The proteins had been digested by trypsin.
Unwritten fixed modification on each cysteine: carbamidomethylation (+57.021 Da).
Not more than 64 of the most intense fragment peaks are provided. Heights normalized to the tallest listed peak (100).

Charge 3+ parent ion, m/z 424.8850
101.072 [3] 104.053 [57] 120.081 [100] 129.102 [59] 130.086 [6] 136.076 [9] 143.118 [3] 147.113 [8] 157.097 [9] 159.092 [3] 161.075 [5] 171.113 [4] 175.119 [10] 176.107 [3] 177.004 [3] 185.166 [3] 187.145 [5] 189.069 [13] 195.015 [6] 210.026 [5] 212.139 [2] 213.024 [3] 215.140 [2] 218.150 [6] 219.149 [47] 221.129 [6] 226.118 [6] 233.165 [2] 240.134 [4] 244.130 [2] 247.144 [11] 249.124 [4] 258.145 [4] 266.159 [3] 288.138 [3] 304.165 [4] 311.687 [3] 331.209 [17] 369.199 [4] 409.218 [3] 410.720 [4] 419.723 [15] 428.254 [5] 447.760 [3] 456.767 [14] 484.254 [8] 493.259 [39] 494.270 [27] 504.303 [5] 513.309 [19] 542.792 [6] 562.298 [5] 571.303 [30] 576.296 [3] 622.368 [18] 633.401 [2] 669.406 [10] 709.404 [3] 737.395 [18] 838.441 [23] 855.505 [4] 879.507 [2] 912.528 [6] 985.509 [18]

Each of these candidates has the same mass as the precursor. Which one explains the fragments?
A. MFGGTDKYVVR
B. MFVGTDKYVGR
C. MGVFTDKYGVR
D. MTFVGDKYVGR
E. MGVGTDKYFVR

The answer is MGVFTDKYGVR, option C. Matched b and y ions by option: 2 for A, 10 for B, 15 for C, 8 for D and 7 for E.

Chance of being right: 99%
Annotated peaks: {"y1": 175.119, "y3": 331.209, "y4": 494.270, "y5": 622.368, "y5 2+": 311.687, "y6": 737.395, "y6 2+": 369.199, "y7": 838.441, "y7 2+": 419.723, "y8": 985.509, "y8 2+": 493.259, "y9 2+": 542.792, "y10 2+": 571.303, "b2": 189.069, "b3": 288.138, "y7-H2O 2+": 410.720, "y8-H2O 2+": 484.254, "y10-H2O 2+": 562.298, "a2": 161.075, "internal GV-CO": 129.102, "internal GV": 157.097, "internal VF-CO": 219.149, "internal FT-CO": 221.129, "internal DK": 244.130, "internal VF": 247.144, "internal FT": 249.124, "internal GVF": 304.165, "imm(M)": 104.053, "imm(F)": 120.081, "imm(Y)": 136.076}